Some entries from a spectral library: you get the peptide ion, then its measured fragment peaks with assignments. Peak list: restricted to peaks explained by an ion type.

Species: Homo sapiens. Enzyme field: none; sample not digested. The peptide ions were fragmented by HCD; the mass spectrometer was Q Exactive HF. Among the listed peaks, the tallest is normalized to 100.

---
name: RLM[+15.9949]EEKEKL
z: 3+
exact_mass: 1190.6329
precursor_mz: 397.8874
ms2:
  84.045: 14.6  # immonium E-H2O
  84.081: 39.3  # immonium K-NH3
  86.097: 100.0  # immonium L/I
  102.055: 33.2  # immonium E
  132.102: 29.7  # y1
  209.118: 9.5  # b3(2+)
  242.198: 4.0  # a2
  260.197: 7.8  # y2
  270.193: 19.5  # b2
  314.687: 12.7  # y5-H2O(2+)
  323.693: 5.4  # y5(2+)
  353.230: 8.8  # b3-CH4SO
  376.553: 30.3  # p-CH4SO(3+)
  389.239: 3.8  # y3
  391.882: 5.9  # p-H2O(3+)
  392.212: 12.2  # p-NH3(3+)
  417.228: 8.4  # b3
  457.723: 4.2  # b7-H2O(2+)
  466.729: 5.4  # b7(2+)
  482.273: 13.6  # b4-CH4SO
  517.335: 6.1  # y4
  518.277: 4.8  # y8(2+)
  530.777: 9.4  # b8(2+)
  546.271: 11.9  # b4
  611.316: 5.2  # b5-CH4SO
  675.314: 6.0  # b5
  739.407: 5.0  # b6-CH4SO
  932.451: 4.1  # b7
ID confidence: secure

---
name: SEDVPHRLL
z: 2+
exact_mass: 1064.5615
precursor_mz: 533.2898
ms2:
  84.045: 21.5  # immonium E-H2O
  86.097: 100.0  # immonium L/I
  102.055: 12.1  # immonium E
  110.072: 23.3  # immonium H
  112.087: 3.8  # immonium R-NH3
  132.102: 11.7  # y1
  189.087: 26.1  # a2
  197.129: 3.6  # int VP
  217.082: 27.0  # b2
  235.120: 3.8  # int PH
  261.160: 3.7  # y4-NH3(2+)
  269.677: 3.6  # y4(2+)
  314.098: 5.7  # b3-H2O
  318.203: 21.8  # y5(2+)
  332.109: 71.2  # b3
  401.288: 4.6  # y3
  538.347: 8.8  # y4
  635.399: 70.6  # y5
  734.467: 4.7  # y6
  849.496: 9.7  # y7
ID confidence: secure

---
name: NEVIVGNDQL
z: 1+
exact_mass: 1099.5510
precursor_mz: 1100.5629
ms2:
  86.097: 6.2  # immonium L/I
  129.103: 3.4  # int VG-CO
  157.097: 1.8  # int VG
  172.072: 2.8  # int GN
  185.165: 3.6  # int VI-CO
  213.160: 10.0  # int VI
  216.098: 2.0  # a2
  230.077: 2.8  # int ND
  242.150: 3.8  # y2-H2O
  244.093: 44.8  # b2
  260.161: 7.7  # y2
  271.140: 2.7  # int VGN
  287.099: 7.2  # int GND
  312.229: 2.2  # int VIV
  315.166: 7.0  # a3
  343.161: 100.0  # b3
  357.177: 2.3  # y3-H2O
  358.135: 2.7  # int NDQ
  375.187: 3.7  # y3
  386.167: 10.0  # int VGND
  415.158: 8.5  # int GNDQ
  428.251: 2.4  # a4
  456.246: 41.0  # b4
  527.320: 2.6  # a5
  528.241: 1.9  # y5-H2O
  529.227: 2.8  # y5-NH3
  546.252: 4.3  # y5
  555.314: 6.7  # b5
  612.336: 2.3  # b6
  627.310: 2.4  # y6-H2O
  628.293: 4.9  # y6-NH3
  645.321: 13.1  # y6
  758.407: 3.7  # y7
ID confidence: secure